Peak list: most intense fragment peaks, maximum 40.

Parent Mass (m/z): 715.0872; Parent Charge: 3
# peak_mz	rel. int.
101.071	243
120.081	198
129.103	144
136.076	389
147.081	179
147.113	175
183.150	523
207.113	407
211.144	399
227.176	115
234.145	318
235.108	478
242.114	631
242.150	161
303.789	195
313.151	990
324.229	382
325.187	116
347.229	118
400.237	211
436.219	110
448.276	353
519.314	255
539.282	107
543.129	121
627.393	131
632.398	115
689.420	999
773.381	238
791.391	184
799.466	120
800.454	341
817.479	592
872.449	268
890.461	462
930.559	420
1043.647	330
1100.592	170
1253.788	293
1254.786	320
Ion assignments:
147.113	y1
234.145	y2
347.229	y3
448.276	y4
519.314	y5
632.398	y6
689.420	y7
817.479	y8
930.559	y9
1043.647	y10
1253.788	y12
627.393	y12^2
235.108	b2
791.391	b7
890.461	b8
1100.592	b10
129.103	y1-H2O
799.466	y8-H2O
800.454	y8-NH3
400.237	y8-H2O^2
773.381	b7-H2O
872.449	b8-H2O
207.113	a2
183.150	int PI-CO
211.144	int PI
227.176	int IL
242.150	int LQ
324.229	int PIL
101.071	Q immonium
136.076	Y immonium
1254.786	y12 iso1
Match: AYLDQTVVPILLQGLATLSK
Certainty: 99%
Modifications: none | Chemical formula: C99H167N23O29 | Monoisotopic mass: 2142.2300 Da | Precursor mass error: +4.6 ppm | Explained intensity: 78% | Bonds covered: 13 of 19 | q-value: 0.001 | Neutral mass: 2142.240 Da | Order not fixed by the main ion series: A1-Y2, L3-V7, P9-I10

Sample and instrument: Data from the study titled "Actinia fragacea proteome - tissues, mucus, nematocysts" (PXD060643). The sample comes from Actinia fragacea. Experimental condition: extract: SDT buffer protein extract, trypsin digest. The digestion used trypsin. Acquisition details: instrument Q Exactive HF, fragmentation HCD.